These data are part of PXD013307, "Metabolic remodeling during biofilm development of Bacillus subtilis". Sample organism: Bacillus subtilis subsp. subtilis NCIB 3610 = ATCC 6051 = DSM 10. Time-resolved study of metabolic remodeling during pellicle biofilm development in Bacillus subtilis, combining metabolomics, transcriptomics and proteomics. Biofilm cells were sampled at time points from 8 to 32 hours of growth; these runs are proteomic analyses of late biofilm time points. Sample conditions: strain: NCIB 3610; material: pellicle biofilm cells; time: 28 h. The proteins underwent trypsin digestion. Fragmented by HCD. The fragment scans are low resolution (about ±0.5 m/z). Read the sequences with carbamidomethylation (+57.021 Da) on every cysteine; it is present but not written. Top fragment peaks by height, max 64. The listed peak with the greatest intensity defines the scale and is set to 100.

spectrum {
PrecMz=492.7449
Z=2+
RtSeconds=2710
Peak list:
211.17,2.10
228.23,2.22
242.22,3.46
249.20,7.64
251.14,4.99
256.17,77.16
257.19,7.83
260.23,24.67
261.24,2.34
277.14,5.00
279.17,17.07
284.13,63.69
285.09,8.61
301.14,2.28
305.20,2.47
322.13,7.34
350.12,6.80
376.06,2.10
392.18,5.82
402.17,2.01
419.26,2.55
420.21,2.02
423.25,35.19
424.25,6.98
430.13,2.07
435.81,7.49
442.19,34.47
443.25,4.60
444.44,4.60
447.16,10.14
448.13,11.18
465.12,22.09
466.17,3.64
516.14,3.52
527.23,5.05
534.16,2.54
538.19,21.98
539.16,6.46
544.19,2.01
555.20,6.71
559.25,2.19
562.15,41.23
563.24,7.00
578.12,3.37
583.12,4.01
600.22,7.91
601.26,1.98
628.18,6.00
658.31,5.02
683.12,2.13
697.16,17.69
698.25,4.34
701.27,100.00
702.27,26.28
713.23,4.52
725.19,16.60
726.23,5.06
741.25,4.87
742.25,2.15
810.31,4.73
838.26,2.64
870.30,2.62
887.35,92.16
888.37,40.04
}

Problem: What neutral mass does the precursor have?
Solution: 983.475 Da, i.e. (m/z − 1.00728) × 2.

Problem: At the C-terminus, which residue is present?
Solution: Lysine (K)

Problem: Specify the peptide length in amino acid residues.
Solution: Residue count: 7.

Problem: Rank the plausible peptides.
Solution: PWYDYLK
Probability: 0.99
Runners-up: n/a

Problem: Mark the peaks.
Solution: [(256.17, "a2"), (260.23, "y2"), (284.13, "b2"), (423.25, "y3"), (424.25, "y3 isotope"), (447.16, "b3"), (534.16, "a4"), (538.19, "y4"), (539.16, "y4 isotope"), (544.19, "b4-H2O"), (562.15, "b4"), (563.24, "b4 isotope"), (697.16, "a5"), (701.27, "y5"), (702.27, "y5 isotope"), (725.19, "b5"), (726.23, "b5 isotope"), (810.31, "a6"), (838.26, "b6"), (870.30, "y6-NH3"), (887.35, "y6"), (888.37, "y6 isotope")]

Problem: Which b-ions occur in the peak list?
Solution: b2, b3, b4, b5 and b6.